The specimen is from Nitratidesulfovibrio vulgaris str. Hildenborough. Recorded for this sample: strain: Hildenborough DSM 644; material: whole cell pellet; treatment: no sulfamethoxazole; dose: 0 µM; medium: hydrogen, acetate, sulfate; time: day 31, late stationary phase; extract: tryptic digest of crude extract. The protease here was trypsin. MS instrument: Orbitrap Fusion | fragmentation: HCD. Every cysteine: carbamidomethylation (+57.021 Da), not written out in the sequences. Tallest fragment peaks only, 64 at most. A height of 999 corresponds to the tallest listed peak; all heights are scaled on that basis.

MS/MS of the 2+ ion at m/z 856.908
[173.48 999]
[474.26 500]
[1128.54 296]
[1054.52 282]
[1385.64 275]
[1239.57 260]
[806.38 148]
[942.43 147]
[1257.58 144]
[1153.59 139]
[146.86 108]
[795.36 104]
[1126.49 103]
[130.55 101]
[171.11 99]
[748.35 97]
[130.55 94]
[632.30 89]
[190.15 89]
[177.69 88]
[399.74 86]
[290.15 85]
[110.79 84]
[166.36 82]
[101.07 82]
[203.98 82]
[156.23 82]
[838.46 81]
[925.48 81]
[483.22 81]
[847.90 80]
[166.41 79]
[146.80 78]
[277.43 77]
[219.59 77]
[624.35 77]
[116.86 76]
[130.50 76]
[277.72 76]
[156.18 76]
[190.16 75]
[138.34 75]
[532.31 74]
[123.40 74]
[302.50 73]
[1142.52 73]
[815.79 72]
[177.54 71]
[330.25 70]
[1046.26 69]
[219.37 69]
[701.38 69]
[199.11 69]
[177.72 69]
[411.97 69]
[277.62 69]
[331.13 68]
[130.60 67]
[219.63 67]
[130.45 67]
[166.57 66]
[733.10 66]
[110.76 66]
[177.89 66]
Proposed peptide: LDMAEVESHNIPTEK (confidence 90%)
PTMs: none
Matched intensity: 21%
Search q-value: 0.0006
Protein match: Phosphoenolpyruvate synthase (DVU_1833, Q72B07)
Protein's organism: Nitratidesulfovibrio vulgaris
Marked peaks: 474.26 = y4+ | 701.38 = y6+ | 838.46 = y7+ | 847.90 = precursor-H2O++ | 925.48 = y8+ | 1054.52 = y9+ | 1126.49 = b10+ | 1153.59 = y10+ | 1239.57 = b11+
Probably mixed in: TPQGAESVFYVQDDR, 2+, precursor 856.40. Ions: 199.11 = b2+ | 290.15 = y2+ | 632.30 = y5+ | 795.36 = y6+ | 942.43 = y7+ | 1128.54 = y9+ | 1257.58 = y10+ | 1385.64 = y12+